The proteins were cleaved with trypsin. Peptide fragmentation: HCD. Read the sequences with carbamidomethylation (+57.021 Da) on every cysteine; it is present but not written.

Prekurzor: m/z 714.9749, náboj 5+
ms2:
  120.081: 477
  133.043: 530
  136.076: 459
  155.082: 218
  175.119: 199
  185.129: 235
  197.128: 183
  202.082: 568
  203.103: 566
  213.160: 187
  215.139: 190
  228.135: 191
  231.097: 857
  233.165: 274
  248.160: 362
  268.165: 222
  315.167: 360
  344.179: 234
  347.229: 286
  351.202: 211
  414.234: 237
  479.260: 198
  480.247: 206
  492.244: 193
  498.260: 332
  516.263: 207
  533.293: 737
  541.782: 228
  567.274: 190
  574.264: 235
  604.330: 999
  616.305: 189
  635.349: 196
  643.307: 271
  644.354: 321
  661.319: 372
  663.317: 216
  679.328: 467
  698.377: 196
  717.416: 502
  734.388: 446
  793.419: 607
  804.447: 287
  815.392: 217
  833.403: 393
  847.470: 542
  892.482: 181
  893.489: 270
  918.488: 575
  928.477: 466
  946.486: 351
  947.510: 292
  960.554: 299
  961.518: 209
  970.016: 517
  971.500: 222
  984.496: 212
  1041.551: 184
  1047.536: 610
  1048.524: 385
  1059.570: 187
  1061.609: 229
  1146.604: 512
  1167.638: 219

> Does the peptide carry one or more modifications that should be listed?
No reportable modification.

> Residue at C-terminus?
The residue is lysine (K).

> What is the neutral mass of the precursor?
Take the m/z, subtract 1.00728, multiply what remains by 5, and you get 3569.838 Da.

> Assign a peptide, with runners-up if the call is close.
1. TELATYPGIIVSNICPGPVQSNIVENSLAGEVTK (99%)

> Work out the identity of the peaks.
248.160,y2
347.229,y3
533.293,y5
604.330,y6
717.416,y7
804.447,y8
918.488,y9
1047.536,y10
1146.604,y11
970.016,y19^2
231.097,b2
344.179,b3
516.263,b5
679.328,b6
833.403,b8
946.486,b9
1059.570,b10
498.260,b5-H2O
661.319,b6-H2O
815.392,b8-H2O
928.477,b9-H2O
1041.551,b10-H2O
203.103,a2
155.082,int. PG
185.129,int. LA
197.128,int. PV
202.082,int. SN
213.160,int. IV
228.135,int. NI
268.165,int. PGI
315.167,int. SNI
351.202,int. PGPV
414.234,int. IVSN
479.260,int. PGPVQ
133.043,immonium C(cam)
136.076,immonium Y